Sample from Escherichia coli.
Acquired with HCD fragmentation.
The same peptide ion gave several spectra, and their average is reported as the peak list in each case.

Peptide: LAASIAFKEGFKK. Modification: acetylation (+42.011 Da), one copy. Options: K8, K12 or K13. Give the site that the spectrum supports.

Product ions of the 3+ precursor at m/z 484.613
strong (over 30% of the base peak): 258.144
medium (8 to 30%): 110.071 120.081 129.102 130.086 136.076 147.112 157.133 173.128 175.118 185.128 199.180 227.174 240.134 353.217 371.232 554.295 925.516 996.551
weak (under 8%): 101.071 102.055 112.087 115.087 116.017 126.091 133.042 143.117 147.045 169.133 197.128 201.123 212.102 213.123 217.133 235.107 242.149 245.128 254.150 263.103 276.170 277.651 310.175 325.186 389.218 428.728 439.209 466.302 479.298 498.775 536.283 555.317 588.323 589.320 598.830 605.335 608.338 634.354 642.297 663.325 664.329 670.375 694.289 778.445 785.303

The modification resides on K8; written in full, LAASIAFK[+42.0106]EGFKK. Judged by y4 at 479.298, b11(2+) at 589.320 and y5 at 608.338, the fit is to K8 and not to K12. With the modification on K8 there is a fit to y1 at 147.112, y4 at 479.298 and b11(2+) at 589.320; with it on K13 there is not.

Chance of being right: 99%
Matched peaks:
- 102.055: immonium E
- 120.081: immonium F
- 126.091: immonium K(ac)-NH3
- 129.102: y1-H2O
- 130.086: y1-NH3
- 143.117: immonium K(ac)
- 147.112: y1
- 157.133: a2
- 185.128: b2
- 325.186: b4-H2O
- 389.218: int(AFK[+42.0106])
- 479.298: y4
- 498.775: y8(2+)
- 555.317: y9(2+)
- 589.320: b11(2+)
- 598.830: y10(2+)
- 608.338: y5
- 634.354: y11(2+)
- 778.445: y6
- 925.516: y7
- 996.551: y8